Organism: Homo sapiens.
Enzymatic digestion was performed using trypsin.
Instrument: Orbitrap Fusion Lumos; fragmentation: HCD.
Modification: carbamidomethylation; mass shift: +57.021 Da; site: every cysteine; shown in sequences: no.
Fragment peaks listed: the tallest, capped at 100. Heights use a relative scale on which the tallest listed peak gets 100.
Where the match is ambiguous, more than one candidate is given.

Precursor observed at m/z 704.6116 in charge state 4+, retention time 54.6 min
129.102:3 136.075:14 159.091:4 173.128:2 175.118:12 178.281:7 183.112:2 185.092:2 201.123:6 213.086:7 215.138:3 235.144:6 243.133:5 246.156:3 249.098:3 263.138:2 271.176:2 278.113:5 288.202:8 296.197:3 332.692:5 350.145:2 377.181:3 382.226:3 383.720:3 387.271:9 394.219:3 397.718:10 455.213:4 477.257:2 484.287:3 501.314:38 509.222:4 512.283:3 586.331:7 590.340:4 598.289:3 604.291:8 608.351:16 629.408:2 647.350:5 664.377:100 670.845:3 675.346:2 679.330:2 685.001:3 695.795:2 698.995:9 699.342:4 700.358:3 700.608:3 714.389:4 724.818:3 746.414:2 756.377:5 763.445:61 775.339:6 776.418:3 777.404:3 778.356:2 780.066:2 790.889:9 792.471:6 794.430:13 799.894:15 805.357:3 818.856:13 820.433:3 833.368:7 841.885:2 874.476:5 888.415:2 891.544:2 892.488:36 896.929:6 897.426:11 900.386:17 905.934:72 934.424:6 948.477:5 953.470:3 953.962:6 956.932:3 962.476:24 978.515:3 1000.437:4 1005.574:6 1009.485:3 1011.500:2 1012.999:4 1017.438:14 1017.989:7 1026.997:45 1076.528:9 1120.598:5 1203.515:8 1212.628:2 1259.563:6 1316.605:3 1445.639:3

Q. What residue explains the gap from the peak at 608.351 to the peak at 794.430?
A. The gap equals 186.079 and corresponds to tryptophan (W), which has a residue mass of 186.079.

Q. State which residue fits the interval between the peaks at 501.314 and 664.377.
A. The spacing of 163.063 matches tyrosine (Y), whose residue mass is 163.063.

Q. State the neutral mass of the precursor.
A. 2814.417 Da, found by subtracting 1.00728 from the m/z and multiplying the difference by 4.

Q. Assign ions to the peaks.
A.
m/z 175.118: y1
m/z 288.202: y2
m/z 387.271: y3
m/z 501.314: y4
m/z 664.377: y5
m/z 332.692: y5 2+
m/z 763.445: y6
m/z 382.226: y6 2+
m/z 892.488: y7
m/z 1005.574: y8
m/z 1120.598: y9
m/z 1011.500: y18 2+
m/z 394.219: b3
m/z 608.351: b5
m/z 794.430: b6
m/z 397.718: b6 2+
m/z 978.515: b8
m/z 1212.628: b10
m/z 670.845: b11 2+
m/z 756.377: b13 2+
m/z 799.894: b14 2+
m/z 905.934: b16 2+
m/z 604.291: b16 3+
m/z 962.476: b17 2+
m/z 1026.997: b18 2+
m/z 685.001: b18 3+
m/z 1076.528: b19 2+
m/z 271.176: y2-NH3
m/z 484.287: y4-NH3
m/z 647.350: y5-NH3
m/z 746.414: y6-NH3
m/z 874.476: y7-H2O
m/z 477.257: b4-H2O
m/z 590.340: b5-H2O
m/z 776.418: b6-H2O
m/z 777.404: b6-NH3
m/z 790.889: b14-H2O 2+
m/z 896.929: b16-H2O 2+
m/z 897.426: b16-NH3 2+
m/z 953.470: b17-H2O 2+
m/z 953.962: b17-NH3 2+
m/z 1017.989: b18-H2O 2+
m/z 700.358: prec-NH3 4+
m/z 185.092: int PS
m/z 213.086: int PD
m/z 215.138: int TI
m/z 235.144: int VY-CO
m/z 243.133: int LE
m/z 263.138: int VY
m/z 278.113: int YN
m/z 377.181: int VYN
m/z 455.213: int PDLE
m/z 136.075: Imm-Y
m/z 159.091: Imm-W
m/z 700.608: prec-NH3 4+ iso1

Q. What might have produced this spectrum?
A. KQHTIWPSPHQGNSPDLEVYNVIR (very strong)

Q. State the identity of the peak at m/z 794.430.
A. m/z 794.430, ion b6, the first 6 residues (KQHTIW), charge 1+.

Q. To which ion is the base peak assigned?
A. The ion y5 gives the peak at m/z 664.377; it corresponds to the last 5 residues (YNVIR), charge 1+.

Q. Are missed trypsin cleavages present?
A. 1 altogether: after K1.